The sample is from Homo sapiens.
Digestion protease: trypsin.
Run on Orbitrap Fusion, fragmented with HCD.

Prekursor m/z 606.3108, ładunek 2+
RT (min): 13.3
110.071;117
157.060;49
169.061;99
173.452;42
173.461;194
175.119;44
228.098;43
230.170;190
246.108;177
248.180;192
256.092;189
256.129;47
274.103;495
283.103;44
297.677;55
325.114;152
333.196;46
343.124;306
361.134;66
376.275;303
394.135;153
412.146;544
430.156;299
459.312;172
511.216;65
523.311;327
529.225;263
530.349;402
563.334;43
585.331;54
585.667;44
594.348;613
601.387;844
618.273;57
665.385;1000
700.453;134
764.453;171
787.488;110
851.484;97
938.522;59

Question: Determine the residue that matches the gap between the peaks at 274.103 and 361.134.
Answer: Between the peaks lies a gap of 87.031, matching serine (S), for which the residue mass is 87.032.

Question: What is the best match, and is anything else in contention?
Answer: [+42.0106]-SGSSSVAAM[+15.9949]K[+229.1629] (confident, 99%)

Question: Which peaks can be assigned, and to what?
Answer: y4 665.39 | y4-CH4SO 601.39 | y3 594.35 | b3 274.10 | y3-CH4SO 530.35 | y2 523.31 | b4-H2O 343.12 | y1 376.28 | b5-H2O 430.16 | b6-H2O 529.23 | cleaved tag 230.17 | b3-H2O 256.09 | a3 246.11 | y2-CH4SO 459.31 | y5 764.45 | y5-CH4SO 700.45 | y6-CH4SO 787.49 | b2-H2O 169.06 | y6 851.48 | b4 361.13 | y7 938.52 | b7 618.27

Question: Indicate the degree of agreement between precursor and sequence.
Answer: The calculated value is m/z 606.3106, and the resulting error is +0.3 ppm.

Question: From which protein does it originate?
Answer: Guanine nucleotide-binding protein G(I)/G(S)/G(O) subunit gamma-5 (GNG5, P63218), residues 2 to 11.

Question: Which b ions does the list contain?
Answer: b3, b4 and b7.